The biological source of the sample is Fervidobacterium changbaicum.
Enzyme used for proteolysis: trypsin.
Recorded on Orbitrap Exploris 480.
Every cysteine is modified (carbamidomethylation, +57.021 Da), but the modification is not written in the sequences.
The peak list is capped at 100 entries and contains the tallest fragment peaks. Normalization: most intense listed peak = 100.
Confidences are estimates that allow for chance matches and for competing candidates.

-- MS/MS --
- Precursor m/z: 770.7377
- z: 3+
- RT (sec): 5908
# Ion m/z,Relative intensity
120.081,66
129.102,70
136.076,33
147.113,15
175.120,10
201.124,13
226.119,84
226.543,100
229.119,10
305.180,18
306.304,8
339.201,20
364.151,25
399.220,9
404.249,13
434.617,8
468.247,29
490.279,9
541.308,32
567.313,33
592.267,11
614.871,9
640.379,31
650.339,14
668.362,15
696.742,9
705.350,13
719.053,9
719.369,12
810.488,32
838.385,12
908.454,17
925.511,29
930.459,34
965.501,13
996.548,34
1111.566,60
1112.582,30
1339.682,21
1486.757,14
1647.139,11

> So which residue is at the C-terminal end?
Lysine, i.e. K.

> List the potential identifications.
1. GVPQIEVTFDIDADGIVHVSAK: near certain

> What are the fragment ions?
- F immonium, 120.08
- a2, 129.10
- y1, 147.11
- y2-NH3, 201.12
- int PQ, 226.12
- int EV, 229.12
- y3, 305.18
- int PQI, 339.20
- int TFD, 364.15
- y4, 404.25
- int PQIE, 468.25
- y5, 541.31
- int PQIEV, 567.31
- y6, 640.38
- int PQIEVT, 668.36
- y8, 810.49
- y17^2+, 908.45
- y9, 925.51
- y10, 996.55
- y11, 1111.57
- y13, 1339.68
- y14, 1486.76

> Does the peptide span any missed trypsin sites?
There are none.